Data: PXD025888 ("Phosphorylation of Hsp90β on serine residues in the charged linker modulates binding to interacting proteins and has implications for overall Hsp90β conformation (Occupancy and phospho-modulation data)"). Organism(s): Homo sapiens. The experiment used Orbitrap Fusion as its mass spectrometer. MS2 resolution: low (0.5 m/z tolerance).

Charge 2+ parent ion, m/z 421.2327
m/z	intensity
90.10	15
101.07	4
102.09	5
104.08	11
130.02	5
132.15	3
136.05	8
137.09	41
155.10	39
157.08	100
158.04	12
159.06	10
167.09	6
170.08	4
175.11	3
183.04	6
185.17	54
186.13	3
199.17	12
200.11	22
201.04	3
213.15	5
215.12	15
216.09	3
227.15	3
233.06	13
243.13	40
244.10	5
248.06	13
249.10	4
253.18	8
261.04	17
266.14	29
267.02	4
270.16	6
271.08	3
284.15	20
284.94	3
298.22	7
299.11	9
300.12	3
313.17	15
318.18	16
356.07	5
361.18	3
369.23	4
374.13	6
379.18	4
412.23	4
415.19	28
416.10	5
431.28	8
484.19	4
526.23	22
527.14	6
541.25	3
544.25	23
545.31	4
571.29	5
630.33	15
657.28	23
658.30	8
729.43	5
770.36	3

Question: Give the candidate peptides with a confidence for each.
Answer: ALIEMEK(+8.01) (prob. 99%)

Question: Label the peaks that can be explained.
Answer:
- immonium M, 104.08
- y1-H2O, 137.09
- y1, 155.10
- a2, 157.08
- b2-H2O, 167.09
- b2, 185.17
- y2-H2O, 266.14
- a3, 270.16
- y2, 284.15
- b3, 298.22
- p-H2O^2+, 412.23
- y3, 415.19
- y3 M+1, 416.10
- y4-H2O, 526.23
- y4, 544.25
- y4 M+1, 545.31
- y5, 657.28
- y5 M+1, 658.30
- y6, 770.36

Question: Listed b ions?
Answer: b2 and b3.

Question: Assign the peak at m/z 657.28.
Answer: m/z 657.28 = y5; the last 5 residues (IEMEK), charge 1+.

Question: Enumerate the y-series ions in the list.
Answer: y1, y2, y3, y4, y5 and y6.